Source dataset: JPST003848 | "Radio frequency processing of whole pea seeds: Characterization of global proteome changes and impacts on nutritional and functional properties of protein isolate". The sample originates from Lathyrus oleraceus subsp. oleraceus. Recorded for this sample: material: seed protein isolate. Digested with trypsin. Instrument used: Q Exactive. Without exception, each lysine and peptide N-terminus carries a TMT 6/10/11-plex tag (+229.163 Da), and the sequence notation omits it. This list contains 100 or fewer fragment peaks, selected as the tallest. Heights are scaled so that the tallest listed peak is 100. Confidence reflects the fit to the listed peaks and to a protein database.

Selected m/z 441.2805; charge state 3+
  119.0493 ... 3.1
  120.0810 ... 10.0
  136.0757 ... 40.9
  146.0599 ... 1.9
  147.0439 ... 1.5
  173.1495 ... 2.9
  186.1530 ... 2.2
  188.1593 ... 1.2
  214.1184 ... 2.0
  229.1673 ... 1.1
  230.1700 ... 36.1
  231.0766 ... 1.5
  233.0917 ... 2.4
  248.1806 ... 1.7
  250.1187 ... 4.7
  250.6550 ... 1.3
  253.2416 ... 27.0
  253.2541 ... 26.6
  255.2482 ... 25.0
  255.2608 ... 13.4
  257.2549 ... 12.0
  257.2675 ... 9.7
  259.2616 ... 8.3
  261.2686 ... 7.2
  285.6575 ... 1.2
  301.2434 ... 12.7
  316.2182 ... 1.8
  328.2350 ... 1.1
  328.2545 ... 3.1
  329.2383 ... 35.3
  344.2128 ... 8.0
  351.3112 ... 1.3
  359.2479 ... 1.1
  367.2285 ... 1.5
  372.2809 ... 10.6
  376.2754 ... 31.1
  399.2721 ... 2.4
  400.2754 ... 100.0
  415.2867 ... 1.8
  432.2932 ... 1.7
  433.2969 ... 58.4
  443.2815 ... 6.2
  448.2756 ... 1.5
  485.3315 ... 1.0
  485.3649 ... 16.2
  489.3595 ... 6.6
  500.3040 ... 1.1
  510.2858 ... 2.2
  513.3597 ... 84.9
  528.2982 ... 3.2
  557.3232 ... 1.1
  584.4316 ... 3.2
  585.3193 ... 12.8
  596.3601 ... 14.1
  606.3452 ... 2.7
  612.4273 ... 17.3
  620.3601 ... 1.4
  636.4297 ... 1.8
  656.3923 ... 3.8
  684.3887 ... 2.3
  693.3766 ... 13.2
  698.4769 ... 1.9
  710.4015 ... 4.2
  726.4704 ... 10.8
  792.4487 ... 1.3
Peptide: VALVNYGK
Estimated confidence: almost certain, 99%
Calculated mass: 1320.8171 Da; Precursor error: +1.9 ppm; Intensity explained: 68%; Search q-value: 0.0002; Protein: Large ribosomal subunit protein eL14 domain-containing protein (KIW84_063632, A0A9D4WAC7); Residues: 29-36; Species: Pisum sativum; Neutral mass: 1320.820 Da; Order not fixed by the main ion series: none
Annotated peaks: 136.0757 (imm. Y), 214.1184 (int VN), 230.1700 (cleaved tag), 301.2434 (a1), 329.2383 (b1), 359.2479 (y1-17), 372.2809 (a2), 376.2754 (y1), 400.2754 (b2), 415.2867 (y2-18), 433.2969 (y2), 485.3649 (a3), 513.3597 (b3), 584.4316 (a4), 596.3601 (y3), 612.4273 (b4), 693.3766 (y4-17), 698.4769 (a5), 710.4015 (y4), 726.4704 (b5), 792.4487 (y5-17)